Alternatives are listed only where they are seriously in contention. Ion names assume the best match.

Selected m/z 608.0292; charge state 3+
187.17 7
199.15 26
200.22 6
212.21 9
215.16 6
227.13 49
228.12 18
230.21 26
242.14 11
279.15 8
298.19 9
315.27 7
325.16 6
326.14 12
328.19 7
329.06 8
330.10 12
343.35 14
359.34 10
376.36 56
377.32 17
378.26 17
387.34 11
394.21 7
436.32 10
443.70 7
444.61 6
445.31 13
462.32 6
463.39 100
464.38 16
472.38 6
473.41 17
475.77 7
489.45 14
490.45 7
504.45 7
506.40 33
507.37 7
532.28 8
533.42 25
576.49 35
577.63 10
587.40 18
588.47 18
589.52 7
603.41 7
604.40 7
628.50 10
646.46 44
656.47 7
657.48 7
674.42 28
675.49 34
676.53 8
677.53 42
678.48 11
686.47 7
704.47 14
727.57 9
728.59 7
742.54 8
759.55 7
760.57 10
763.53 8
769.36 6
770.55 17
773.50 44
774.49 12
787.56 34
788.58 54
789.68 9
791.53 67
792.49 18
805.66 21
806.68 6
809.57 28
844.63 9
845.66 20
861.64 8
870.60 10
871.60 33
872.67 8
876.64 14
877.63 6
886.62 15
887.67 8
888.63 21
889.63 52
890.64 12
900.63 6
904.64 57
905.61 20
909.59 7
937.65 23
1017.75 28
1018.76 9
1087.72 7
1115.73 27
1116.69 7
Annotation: 376.36 y1, 463.39 y2, 576.49 y3, 677.53 y4, 805.66 y5, 506.40 b2, 603.41 b3, 704.47 b4, 791.53 b5, 904.64 b6, 1017.75 b7, 359.34 y1-NH3, 787.56 y5-H2O, 788.58 y5-NH3, 900.63 y6-H2O, 686.47 b4-H2O, 773.50 b5-H2O, 886.62 b6-H2O, 763.53 a5, 464.38 y2 13C, 507.37 b2 13C, 577.63 y3 13C, 678.48 y4 13C, 774.49 b5-H2O 13C, 789.68 y5-NH3 13C, 792.49 b5 13C, 806.68 y5 13C, 887.67 b6-H2O 13C, 905.61 b6 13C, 1018.76 b7 13C
First choice: (tmt)-FEPTSILQTLSK(tmt), probability 0.99
Elemental formula: C78[13C]8H142N16[15N]2O24; Calculated monoisotopic mass: 1821.0653 Da; Error: +0.2 ppm; Bond coverage: 10 of 11; Precursor neutral mass: 1821.066 Da

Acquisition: The sample was obtained from Homo sapiens. Digestion enzyme: trypsin. Acquisition details: instrument Orbitrap Fusion, fragmentation HCD. Fragment masses are of low resolution, good to about 0.5 m/z.